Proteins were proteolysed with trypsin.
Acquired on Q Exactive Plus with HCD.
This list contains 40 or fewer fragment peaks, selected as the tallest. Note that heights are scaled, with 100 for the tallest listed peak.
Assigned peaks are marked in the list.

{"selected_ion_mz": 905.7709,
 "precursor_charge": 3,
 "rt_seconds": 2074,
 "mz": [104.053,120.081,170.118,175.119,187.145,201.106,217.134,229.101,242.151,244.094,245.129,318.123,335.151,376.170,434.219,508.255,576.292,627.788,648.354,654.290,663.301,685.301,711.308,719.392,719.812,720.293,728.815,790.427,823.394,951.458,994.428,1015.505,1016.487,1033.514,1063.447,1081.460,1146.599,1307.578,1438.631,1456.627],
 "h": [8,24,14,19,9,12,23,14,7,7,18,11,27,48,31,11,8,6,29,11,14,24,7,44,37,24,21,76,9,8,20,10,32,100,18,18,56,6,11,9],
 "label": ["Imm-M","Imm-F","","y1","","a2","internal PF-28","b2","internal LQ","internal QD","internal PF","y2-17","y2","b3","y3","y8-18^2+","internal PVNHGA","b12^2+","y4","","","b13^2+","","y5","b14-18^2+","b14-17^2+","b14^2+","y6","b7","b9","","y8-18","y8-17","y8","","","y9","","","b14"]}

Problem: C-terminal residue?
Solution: R, that is, arginine.

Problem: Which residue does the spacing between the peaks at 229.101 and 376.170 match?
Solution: The gap amounts to 147.069; the matching residue is phenylalanine (F) at residue mass 147.068.

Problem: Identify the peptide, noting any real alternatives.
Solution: {"MPFPVNHGASSEDSLLQDAAK[hydroxyisobutyryl]VC[Carbamidomethyl]R": "90%"}